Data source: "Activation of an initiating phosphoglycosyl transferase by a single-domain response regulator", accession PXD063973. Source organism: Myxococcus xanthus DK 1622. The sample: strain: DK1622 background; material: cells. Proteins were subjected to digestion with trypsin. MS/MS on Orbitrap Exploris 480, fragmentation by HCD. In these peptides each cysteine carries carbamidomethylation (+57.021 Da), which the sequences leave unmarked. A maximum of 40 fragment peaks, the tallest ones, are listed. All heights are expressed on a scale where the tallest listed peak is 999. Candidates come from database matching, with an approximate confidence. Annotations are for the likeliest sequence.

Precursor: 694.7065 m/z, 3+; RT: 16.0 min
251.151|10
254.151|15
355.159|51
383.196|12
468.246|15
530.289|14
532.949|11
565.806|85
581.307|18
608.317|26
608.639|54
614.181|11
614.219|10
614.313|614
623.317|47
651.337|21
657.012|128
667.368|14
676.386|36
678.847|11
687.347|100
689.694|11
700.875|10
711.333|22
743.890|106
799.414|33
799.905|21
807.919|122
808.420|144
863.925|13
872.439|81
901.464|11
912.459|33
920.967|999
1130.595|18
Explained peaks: 530.289 is y10^2+, 1130.595 is y11 +A, 565.806 is y11^2+, 623.317 is y12^2+ +D, 687.347 is y13^2+ +Q, 743.890 is y14^2+ +L, 807.919 is y15^2+ +Q, 872.439 is y16^2+ +E, 920.967 is y17^2+ +P, 657.012 is y18^3+ +K, 614.313 is y12-18^2+, 799.414 is y15-17^2+, 863.925 is y16-17^2+, 912.459 is y17-17^2+, 468.246 is b8-17^2+, 355.159 is internal PEQ, 711.333 is internal PEQLQD, 808.420 is y15^2+ M+1
Best match: IKPEQLQDASAVAAQSNRR (confidence 90%)
PTMs: none; Explained intensity: 90%; Bonds covered: 9 of 18; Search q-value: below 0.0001; From protein: Response regulator (MXAN_6627, Q1CXX8); Residues: 304-322; Taxon: Myxococcus xanthus; Measured neutral mass: 2081.098 Da; Stretches of unproven order: S10-R19